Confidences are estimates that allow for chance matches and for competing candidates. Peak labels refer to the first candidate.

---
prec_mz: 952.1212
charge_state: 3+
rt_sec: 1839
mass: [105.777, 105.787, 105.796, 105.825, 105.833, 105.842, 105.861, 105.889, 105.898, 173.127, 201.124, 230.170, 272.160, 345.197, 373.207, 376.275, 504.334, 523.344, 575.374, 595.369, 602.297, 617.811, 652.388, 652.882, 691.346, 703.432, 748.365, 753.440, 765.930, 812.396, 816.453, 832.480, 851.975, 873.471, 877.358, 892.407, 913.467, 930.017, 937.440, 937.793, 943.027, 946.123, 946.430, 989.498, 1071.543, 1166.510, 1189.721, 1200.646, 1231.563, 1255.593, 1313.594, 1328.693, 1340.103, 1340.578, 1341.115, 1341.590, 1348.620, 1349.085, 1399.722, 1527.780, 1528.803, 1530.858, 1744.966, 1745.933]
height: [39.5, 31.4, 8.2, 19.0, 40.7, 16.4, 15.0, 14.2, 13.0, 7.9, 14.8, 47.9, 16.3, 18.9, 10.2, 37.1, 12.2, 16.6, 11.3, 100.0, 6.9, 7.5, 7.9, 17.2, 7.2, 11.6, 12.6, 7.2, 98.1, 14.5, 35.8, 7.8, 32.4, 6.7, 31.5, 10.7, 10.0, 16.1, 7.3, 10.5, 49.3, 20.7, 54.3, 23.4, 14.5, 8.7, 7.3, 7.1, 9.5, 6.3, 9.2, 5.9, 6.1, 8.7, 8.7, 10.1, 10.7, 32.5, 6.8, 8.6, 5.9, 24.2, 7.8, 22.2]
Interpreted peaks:
- 230.170: intact tag
- 345.197: b1
- 376.275: y1
- 523.344: y2
- 602.297: b3
- 617.811: b6 2+
- 652.388: y3
- 691.346: b7 2+
- 748.365: b8 2+
- 753.440: y4
- 812.396: b9 2+
- 877.358: b5
- 892.407: b10 2+
- 913.467: y5
- 946.123: precursor-H2O 3+
- 946.430: precursor-NH3 3+
- 989.498: y12 2+
- 1071.543: y7
- 1166.510: b15 2+
- 1231.563: y8
- 1255.593: y16 2+
Top candidate: [+229.1629]-DQEC[+57.0215]DK[+229.1629]FNQC[+57.0215]GTC[+57.0215]TEFK[+229.1629]
Chance of being right: 99%
Could also be: n/a
Modifications: a TMT 6/10/11-plex tag on the N-terminus, carbamidomethylation on C4, a TMT 6/10/11-plex tag on K6, carbamidomethylation on C10, carbamidomethylation on C13 and a TMT 6/10/11-plex tag on K17 | Molecular formula: C111[13C]12H191N28[15N]3O40S3 | Theoretical neutral mass: 2853.3340 Da | Precursor mass error: +2.7 ppm | Intensity explained: 31% | Bonds covered: 13 of 16 | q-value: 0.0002 | Protein: Cathepsin Z (Ctsz, Q9R1T3) | Species: Rattus norvegicus | Observed mass: 2853.342 Da

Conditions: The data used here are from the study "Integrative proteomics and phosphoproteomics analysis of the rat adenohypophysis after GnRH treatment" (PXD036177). Origin (species): Rattus norvegicus. Sample details: material: adenohypophysis; multiplexed conditions: negative control and GnRH (gonadorelin) treated. Digested with trypsin. Peptides were fragmented with HCD and the spectra were recorded on Q Exactive HF.